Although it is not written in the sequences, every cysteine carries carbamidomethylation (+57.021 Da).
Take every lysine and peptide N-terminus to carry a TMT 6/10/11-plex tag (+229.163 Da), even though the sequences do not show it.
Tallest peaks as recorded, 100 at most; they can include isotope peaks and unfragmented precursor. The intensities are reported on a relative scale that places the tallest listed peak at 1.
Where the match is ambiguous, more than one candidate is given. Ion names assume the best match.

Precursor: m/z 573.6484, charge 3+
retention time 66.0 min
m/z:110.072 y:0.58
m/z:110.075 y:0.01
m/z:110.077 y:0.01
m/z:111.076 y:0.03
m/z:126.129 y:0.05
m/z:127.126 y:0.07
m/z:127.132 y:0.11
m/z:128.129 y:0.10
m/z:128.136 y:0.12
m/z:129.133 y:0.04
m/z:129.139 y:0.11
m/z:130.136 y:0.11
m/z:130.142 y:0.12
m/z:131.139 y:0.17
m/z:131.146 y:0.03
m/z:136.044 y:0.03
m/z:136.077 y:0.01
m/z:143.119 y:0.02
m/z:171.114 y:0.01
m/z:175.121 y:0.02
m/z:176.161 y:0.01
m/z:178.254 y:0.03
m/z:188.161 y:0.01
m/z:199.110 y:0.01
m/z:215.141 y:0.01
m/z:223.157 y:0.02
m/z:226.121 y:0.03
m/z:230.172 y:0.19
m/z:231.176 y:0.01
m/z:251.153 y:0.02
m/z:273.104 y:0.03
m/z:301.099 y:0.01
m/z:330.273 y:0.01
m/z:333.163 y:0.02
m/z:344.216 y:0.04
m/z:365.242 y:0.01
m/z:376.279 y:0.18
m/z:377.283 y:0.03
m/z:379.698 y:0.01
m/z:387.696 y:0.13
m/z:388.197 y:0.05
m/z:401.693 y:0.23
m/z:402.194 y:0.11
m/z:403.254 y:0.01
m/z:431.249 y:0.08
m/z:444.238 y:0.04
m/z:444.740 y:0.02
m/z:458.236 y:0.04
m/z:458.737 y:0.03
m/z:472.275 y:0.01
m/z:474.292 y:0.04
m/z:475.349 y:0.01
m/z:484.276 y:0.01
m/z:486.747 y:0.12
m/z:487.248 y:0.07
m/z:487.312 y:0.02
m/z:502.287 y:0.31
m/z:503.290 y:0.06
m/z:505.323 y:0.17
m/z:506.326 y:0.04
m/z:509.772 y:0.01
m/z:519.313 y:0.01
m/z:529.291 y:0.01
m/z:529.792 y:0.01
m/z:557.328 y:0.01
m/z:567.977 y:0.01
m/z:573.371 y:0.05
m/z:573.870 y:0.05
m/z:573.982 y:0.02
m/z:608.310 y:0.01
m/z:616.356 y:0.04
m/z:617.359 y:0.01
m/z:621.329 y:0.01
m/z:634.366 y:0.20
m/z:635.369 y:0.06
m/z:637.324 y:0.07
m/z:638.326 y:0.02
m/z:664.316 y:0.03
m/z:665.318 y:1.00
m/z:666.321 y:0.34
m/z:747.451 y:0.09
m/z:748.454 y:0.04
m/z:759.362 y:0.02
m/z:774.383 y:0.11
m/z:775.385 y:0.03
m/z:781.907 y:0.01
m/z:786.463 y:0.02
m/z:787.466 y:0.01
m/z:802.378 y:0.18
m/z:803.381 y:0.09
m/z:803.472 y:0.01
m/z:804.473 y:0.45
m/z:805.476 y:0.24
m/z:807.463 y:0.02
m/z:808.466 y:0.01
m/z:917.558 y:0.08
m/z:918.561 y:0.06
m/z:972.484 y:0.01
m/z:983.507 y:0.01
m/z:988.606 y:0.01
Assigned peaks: 376.28 y1 +K | 505.32 y2 +E | 634.37 y3 +E | 747.45 y4 +L | 804.47 y5 +G | 917.56 y6 +L | 344.22 b1 +N | 431.25 b2 +S | 502.29 b3 +A | 665.32 b4 +M[+31.9898] | 802.38 b5 +H | 401.69 b5²⁺ | 458.24 b6²⁺ +L | 972.48 b7 +G | 486.75 b7²⁺ | 487.31 y2-H2O | 616.36 y3-H2O | 786.46 y5-H2O | 484.28 b3-H2O | 403.25 a2 | 474.29 a3 | 637.32 a4 | 774.38 a5 | 567.98 p-NH3³⁺ | 143.12 int(LG-CO) | 171.11 int(LG) | 223.16 int(HL-CO) | 251.15 int(HL) | 273.10 int(M[+31.9898]H-CO) | 301.10 int(M[+31.9898]H) | 110.07 immonium H | 230.17 intact tag | 126.13 reporter | 127.13 reporter | 127.13 reporter | 128.13 reporter | 128.14 reporter | 129.13 reporter | 129.14 reporter | 130.14 reporter | 130.14 reporter | 131.14 reporter | 131.15 reporter | 111.08 immonium H M+1 | 231.18 intact tag M+1 | 377.28 y1 M+1 | 402.19 b5²⁺ M+1 | 458.74 b6²⁺ M+1 | 487.25 b7²⁺ M+1 | 503.29 b3 M+1 | 506.33 y2 M+1 | 617.36 y3-H2O M+1 | 635.37 y3 M+1 | 638.33 a4 M+1 | 666.32 b4 M+1 | 748.45 y4 M+1 | 775.39 a5 M+1 | 787.47 y5-H2O M+1 | 803.38 b5 M+1 | 805.48 y5 M+1 | 918.56 y6 M+1
Sequence: NSAM[+31.9898]HLGLEEK, 0.90
Modifications: dioxidation on M4; Intensity explained: 89%; Bonds covered: 10 of 10; Measured neutral mass: 1717.923 Da; Residues whose order the peaks leave open: none

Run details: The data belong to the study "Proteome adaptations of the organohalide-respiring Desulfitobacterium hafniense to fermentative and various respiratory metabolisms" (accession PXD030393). Origin (species): Desulfitobacterium hafniense DCB-2. Experimental condition: strain: DCB-2; material: cells; extract: OFF-Gel peptide fraction; fraction: 05. Proteolysis: trypsin. Note that the data were acquired on Orbitrap Fusion Lumos with HCD fragmentation.